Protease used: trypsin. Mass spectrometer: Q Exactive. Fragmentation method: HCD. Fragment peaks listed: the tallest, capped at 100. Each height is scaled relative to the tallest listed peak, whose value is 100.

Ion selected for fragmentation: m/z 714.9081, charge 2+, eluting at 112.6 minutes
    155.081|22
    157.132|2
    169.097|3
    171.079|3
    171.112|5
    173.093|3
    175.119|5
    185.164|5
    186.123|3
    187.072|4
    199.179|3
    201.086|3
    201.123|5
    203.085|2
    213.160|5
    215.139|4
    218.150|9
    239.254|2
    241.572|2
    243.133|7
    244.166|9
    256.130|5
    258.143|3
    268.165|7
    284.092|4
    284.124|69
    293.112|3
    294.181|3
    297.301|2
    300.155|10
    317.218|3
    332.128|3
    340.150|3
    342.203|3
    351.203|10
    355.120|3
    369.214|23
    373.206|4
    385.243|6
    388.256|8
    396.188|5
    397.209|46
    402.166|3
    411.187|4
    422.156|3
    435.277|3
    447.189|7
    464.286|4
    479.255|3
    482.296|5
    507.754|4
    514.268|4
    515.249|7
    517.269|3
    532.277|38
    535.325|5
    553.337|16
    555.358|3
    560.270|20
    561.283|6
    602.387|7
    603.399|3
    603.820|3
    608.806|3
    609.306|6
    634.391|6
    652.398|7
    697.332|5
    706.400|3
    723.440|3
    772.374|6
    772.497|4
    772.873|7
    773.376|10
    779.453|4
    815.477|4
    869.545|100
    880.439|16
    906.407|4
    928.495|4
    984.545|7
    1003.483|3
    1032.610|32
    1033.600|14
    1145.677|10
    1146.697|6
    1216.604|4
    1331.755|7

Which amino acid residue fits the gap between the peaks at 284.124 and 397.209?
Peak-to-peak difference 113.085; matches leucine or isoleucine (L/I), residue mass 113.084.

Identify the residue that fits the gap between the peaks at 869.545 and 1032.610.
The gap comes to 163.065. The residue that fits is tyrosine (Y), residue mass 163.063.

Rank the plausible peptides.
PGELYPAVTIAVAK
ID confidence: 0.99

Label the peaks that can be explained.
ion	m/z
b2	155.08
internal PA	169.10
internal AV	171.11
internal GE	187.07
y2-NH3	201.12
internal TI	215.14
y2	218.15
internal EL	243.13
a3	256.13
internal PAV	268.17
b3	284.12
internal GEL	300.16
y3	317.22
a4	369.21
internal AVTI	385.24
y4	388.26
b4	397.21
y9²⁺	435.28
internal PAVTI	482.30
a5	532.28
internal PAVTIA	553.34
b5	560.27
y6	602.39
precursor-NH3²⁺	706.40
y8	772.50
y9	869.55
y10	1032.61
y13	1331.76

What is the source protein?
Cation efflux system (AcrB/AcrD/AcrF family) (acrD1, O66916), residues 293 to 306.

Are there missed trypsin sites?
None present.